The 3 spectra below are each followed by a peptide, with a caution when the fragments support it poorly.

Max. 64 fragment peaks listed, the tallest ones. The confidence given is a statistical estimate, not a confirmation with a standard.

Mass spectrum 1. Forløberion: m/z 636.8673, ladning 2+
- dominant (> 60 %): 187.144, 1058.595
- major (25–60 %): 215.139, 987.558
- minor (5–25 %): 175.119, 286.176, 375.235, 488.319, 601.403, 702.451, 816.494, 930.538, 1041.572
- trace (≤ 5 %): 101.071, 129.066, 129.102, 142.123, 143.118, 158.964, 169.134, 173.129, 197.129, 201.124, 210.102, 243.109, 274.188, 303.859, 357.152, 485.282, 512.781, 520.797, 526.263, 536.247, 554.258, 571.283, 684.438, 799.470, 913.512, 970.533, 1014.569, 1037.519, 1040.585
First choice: TIAGNNTLITVR
Match confidence: near certain, 99%
PTMs: none
Order taken from the database: T1-I2
Interpreted peaks: 101.071: internal AG-CO; 129.066: internal AG; 173.129: internal TV-CO; 175.119: y1; 187.144: a2; 197.129: b2-H2O; 201.124: internal TV; 215.139: b2; 243.109: internal AGN; 274.188: y2; 286.176: b3; 357.152: internal AGNN; 375.235: y3; 485.282: y9-H2O^2; 488.319: y4; 520.797: y10-H2O^2; 554.258: b6-NH3; 571.283: b6; 601.403: y5; 684.438: y6-H2O; 702.451: y6; 799.470: y7-NH3; 816.494: y7; 913.512: y8-NH3; 930.538: y8; 970.533: y9-NH3; 987.558: y9; 1040.585: y10-H2O; 1041.572: y10-NH3; 1058.595: y10

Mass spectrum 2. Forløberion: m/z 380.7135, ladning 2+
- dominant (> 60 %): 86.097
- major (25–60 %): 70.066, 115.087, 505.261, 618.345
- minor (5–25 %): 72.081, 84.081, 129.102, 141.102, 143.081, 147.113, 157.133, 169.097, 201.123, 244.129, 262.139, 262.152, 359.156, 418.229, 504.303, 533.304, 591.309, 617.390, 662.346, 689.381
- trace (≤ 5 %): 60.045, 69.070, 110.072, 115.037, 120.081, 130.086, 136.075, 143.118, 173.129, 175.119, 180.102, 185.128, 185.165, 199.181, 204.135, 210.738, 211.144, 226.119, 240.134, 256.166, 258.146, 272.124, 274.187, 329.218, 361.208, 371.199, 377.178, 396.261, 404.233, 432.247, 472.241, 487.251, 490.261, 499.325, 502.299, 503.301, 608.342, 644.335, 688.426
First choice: AAISGVDK
Match confidence: near certain, 99%
PTMs: none
Order taken from the database: none
Interpreted peaks: 60.045: immonium S; 72.081: immonium V; 84.081: immonium K-NH3; 86.097: immonium L/I; 115.087: a2; 129.102: y1-H2O; 130.086: y1-NH3; 143.081: b2; 147.113: y1; 157.133: internal AI-CO; 173.129: internal IS-CO; 185.128: internal AI; 201.123: internal IS; 240.134: internal ISG-H2O; 244.129: y2-H2O; 256.166: b3; 258.146: internal ISG; 262.139: y2; 272.124: internal GVD; 359.156: internal SGVD; 361.208: y3; 418.229: y4; 487.251: y5-H2O; 505.261: y5; 618.345: y6; 689.381: y7

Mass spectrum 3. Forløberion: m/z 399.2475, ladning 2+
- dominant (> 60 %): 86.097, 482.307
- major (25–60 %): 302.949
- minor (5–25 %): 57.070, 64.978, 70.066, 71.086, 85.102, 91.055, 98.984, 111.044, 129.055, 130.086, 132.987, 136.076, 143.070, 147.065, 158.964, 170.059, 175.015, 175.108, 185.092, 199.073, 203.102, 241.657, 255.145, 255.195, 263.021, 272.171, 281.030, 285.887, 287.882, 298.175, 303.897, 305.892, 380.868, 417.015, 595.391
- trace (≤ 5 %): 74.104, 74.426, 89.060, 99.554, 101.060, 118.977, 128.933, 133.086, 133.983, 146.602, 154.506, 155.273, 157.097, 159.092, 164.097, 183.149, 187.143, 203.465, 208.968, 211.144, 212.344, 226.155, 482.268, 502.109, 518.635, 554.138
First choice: TTIPIPR
Match confidence: likely, 80%
Next best: other, long shot, 20%
Interpreted peaks: 70.066: immonium P; 86.097: immonium L/I; 175.108: a2; 183.149: internal IP-CO; 185.092: b2-H2O; 203.102: b2; 211.144: internal IP; 241.657: y4^2; 255.145: y2-NH3; 272.171: y2; 298.175: b3-H2O; 482.307: y4; 595.391: y5

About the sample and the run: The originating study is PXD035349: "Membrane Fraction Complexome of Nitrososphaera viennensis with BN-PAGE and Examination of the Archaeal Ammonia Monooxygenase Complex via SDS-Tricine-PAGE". Sampled organism(s): Nitrososphaera viennensis EN76. Proteins were digested with trypsin. For these measurements the instrument was Q Exactive HF. Peaks come from MaxQuant's processed lists, in which most multiply charged fragments are given as 1+.